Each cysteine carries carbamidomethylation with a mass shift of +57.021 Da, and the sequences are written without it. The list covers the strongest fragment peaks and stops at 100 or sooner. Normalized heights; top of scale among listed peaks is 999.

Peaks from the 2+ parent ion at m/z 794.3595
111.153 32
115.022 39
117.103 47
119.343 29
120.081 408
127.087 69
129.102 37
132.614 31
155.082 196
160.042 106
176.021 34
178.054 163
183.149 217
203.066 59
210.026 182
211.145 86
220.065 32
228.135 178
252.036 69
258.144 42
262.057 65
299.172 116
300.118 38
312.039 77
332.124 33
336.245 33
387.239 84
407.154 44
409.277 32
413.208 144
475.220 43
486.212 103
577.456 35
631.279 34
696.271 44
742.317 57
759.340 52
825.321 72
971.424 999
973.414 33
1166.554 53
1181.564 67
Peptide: SDFGPLPDQSMHEK [strong, 90%]
Mods: none
Bond coverage: 6 of 13
Observed mass: 1586.704 Da
Order not shown by the fragments: S1-D2, F3-G4, P5-L6, P7-D8, S10-M11, H12-K14
Ion assignments:
- 120.08: immonium F
- 127.09: int GP-CO
- 129.10: y1-H2O+
- 155.08: int GP
- 203.07: b2+
- 258.14: y2-H2O+
- 332.12: b3-H2O+
- 407.15: b4+
- 413.21: y3+
- 486.21: y8++
- 631.28: y5+
- 696.27: int PDQSMH
- 742.32: y6-NH3+
- 759.34: y6+
- 971.42: y8+
- 1181.56: y10+

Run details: The protease used was trypsin. What were the spectra measured on? Orbitrap Fusion. Peaks come from MaxQuant's processed lists, in which most multiply charged fragments are given as 1+.